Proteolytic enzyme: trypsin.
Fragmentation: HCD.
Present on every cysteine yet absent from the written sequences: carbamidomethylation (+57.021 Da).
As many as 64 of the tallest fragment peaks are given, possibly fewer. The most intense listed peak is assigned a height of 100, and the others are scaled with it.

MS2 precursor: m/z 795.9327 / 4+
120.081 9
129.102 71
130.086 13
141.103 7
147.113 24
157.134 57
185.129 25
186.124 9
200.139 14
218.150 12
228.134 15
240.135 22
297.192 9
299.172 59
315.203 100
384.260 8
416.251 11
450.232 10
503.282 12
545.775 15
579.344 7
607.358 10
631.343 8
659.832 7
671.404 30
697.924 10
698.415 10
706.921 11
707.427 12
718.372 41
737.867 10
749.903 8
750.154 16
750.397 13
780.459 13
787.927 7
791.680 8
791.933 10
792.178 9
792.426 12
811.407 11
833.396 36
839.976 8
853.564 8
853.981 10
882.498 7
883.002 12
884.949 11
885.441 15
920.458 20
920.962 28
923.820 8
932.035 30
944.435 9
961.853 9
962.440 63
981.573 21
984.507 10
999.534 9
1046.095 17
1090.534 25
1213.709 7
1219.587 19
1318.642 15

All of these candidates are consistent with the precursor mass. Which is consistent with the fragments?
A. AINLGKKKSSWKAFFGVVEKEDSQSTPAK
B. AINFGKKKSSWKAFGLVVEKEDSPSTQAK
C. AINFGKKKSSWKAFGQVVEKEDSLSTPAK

A.

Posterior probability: 0.99
Fragment assignments: 120.08 is immonium F; 129.10 is y1-H2O; 130.09 is y1-NH3; 147.11 is y1; 157.13 is a2; 185.13 is b2; 186.12 is internal GK; 200.14 is y2-H2O; 218.15 is y2; 228.13 is internal IN; 297.19 is y3-H2O; 299.17 is b3; 315.20 is y3; 416.25 is y4; 503.28 is y5; 545.78 is y10++; 607.36 is b11++; 631.34 is y6; 659.83 is y12++; 671.40 is b12++; 697.92 is b13-H2O++; 698.42 is b13-NH3++; 706.92 is b13++; 707.43 is b13++ 13C; 718.37 is y7; 737.87 is y14++; 749.90 is y27++++; 750.15 is y27++++ 13C; 780.46 is b14++; 791.68 is precursor-NH3++++; 791.93 is precursor-NH3++++ 13C; 792.18 is precursor-NH3++++ 13C2; 792.43 is precursor-NH3++++ 13C3; 811.41 is y15++; 833.40 is y8; 853.56 is b8; 853.98 is b15++; 882.50 is b16++; 883.00 is b16++ 13C; 884.95 is y16++; 920.46 is y17++; 920.96 is y17++ 13C; 923.82 is y25+++; 932.04 is b17++; 944.44 is y9-H2O; 962.44 is y9; 981.57 is b18++; 984.51 is y18++; 999.53 is y27+++; 1046.10 is b19++; 1090.53 is y10; 1213.71 is b11; 1219.59 is y11; 1318.64 is y12